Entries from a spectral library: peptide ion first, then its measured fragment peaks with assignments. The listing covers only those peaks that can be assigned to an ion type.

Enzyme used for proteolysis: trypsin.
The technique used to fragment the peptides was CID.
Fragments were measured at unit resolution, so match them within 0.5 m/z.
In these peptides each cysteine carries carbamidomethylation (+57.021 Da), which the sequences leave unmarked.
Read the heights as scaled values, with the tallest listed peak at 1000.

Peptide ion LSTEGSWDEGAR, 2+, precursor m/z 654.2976
mz[284.20]=56 (b3-H2O)
mz[303.24]=144 (y3)
mz[413.25]=52 (b4-H2O)
mz[414.30]=54 (y4-H2O)
mz[431.27]=65 (b4)
mz[432.28]=319 (y4)
mz[433.24]=49 (y4 isotope)
mz[503.89]=54 (y9 2+)
mz[733.36]=453 (y6)
mz[734.35]=107 (y6 isotope)
mz[820.36]=647 (y7)
mz[821.43]=149 (y7 isotope)
mz[859.44]=79 (y8-H2O)
mz[876.50]=67 (b8)
mz[877.40]=1000 (y8)
mz[878.40]=351 (y8 isotope)
mz[1006.43]=205 (y9)
mz[1007.46]=73 (y9 isotope)
mz[1107.46]=146 (y10)
mz[1108.53]=71 (y10 isotope)
mz[1194.58]=65 (y11)
Probability correct: 99%

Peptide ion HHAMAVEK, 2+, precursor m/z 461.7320
mz[147.07]=72 (y1)
mz[258.16]=362 (y2-H2O or b2-NH3)
mz[275.17]=333 (b2)
mz[276.20]=113 (y2)
mz[328.26]=124 (b3-H2O)
mz[520.24]=38 (a5)
mz[548.24]=86 (b5)
mz[577.31]=213 (y5)
mz[578.31]=54 (y5 isotope)
mz[629.34]=52 (b6-H2O)
mz[647.37]=187 (b6)
mz[648.36]=1000 (y6)
mz[649.35]=239 (y6 isotope)
mz[776.41]=200 (b7)
mz[777.35]=66 (b7 isotope)
mz[785.42]=260 (y7)
mz[786.37]=91 (y7 isotope)
Probability correct: 99%

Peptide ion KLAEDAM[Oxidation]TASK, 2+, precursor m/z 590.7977
mz[388.37]=200 (y4-H2O or b7 2+)
mz[406.32]=326 (y4)
mz[461.35]=256 (y9-H2O 2+)
mz[624.46]=381 (y6)
mz[775.54]=485 (b7)
mz[868.48]=250 (y8)
mz[939.46]=1000 (y9)
mz[940.47]=438 (y9 isotope)
mz[947.42]=221 (b9)
mz[1034.60]=240 (b10)
mz[1052.49]=589 (y10)
mz[1053.52]=233 (y10 isotope)
Probability correct: 99%